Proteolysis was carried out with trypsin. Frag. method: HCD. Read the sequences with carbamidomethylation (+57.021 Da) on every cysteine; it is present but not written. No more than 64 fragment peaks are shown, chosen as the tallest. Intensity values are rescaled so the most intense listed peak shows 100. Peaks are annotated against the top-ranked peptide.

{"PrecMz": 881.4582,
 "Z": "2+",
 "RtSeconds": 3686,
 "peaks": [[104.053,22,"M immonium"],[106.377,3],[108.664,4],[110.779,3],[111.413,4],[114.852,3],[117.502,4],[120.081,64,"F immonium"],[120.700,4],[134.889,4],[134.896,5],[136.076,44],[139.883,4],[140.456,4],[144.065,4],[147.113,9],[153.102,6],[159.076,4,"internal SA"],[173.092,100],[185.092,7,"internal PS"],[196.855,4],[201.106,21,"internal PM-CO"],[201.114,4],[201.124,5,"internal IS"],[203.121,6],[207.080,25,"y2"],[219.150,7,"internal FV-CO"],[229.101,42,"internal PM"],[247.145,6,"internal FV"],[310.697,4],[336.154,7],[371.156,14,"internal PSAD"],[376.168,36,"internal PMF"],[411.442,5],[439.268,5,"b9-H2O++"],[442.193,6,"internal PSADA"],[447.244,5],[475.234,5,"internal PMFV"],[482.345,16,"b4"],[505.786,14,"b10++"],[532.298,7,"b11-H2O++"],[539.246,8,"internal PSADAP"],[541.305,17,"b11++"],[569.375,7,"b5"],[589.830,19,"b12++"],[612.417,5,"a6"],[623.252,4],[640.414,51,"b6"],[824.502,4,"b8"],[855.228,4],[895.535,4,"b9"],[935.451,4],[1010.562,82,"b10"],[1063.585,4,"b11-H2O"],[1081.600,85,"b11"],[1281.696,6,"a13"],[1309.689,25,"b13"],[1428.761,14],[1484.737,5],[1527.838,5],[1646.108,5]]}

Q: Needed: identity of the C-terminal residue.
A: Glycine (G)

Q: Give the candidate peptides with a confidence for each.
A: RVIISAPSADAPMFVMG, secure, 99%

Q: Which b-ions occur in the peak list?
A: b4, b5, b6, b8, b9, b10, b11, b12 and b13.

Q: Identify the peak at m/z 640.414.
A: The identity of the m/z 640.414 peak is b6: the first 6 residues (RVIISA), charge 1+.

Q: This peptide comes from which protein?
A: Glyceraldehyde-3-phosphate dehydrogenase (Gapdh, P16858), residues 116 to 132; the same sequence is also encoded elsewhere (other genes: 4).